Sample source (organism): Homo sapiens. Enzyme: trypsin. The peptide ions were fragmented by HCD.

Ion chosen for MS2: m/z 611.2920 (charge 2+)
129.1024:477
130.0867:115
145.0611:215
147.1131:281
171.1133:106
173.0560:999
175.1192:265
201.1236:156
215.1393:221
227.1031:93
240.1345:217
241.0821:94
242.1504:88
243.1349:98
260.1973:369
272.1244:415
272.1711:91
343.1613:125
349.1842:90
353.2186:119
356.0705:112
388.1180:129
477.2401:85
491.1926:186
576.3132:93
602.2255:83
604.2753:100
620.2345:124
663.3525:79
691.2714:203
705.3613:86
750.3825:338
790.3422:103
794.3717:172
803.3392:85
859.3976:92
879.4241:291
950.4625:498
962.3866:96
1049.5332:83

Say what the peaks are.
147.11 [y1], 260.20 [y2], 663.35 [y5], 750.38 [y6], 879.42 [y7], 950.46 [y8], 1049.53 [y9], 173.06 [b1], 272.12 [b2], 343.16 [b3], 962.39 [b8], 129.10 [y1-18], 130.09 [y1-17], 145.06 [a1], 171.11 [internal-VA], 491.19 [internal-SC(cam)KD]

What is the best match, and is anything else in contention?
(carb)-EVAESC(cam)KDIK
Probability: 99%

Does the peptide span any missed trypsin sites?
Missed cleavages: 1; C-terminal to K7.

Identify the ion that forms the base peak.
m/z 173.0560 is identified as b1, representing the first residue (E), charge 1+.

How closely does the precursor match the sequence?
Against the calculated m/z of 611.2926, the error is -1.0 ppm.

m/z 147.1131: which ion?
The peak at m/z 147.1131 is the ion y1, which here means the last residue (K), charge 1+.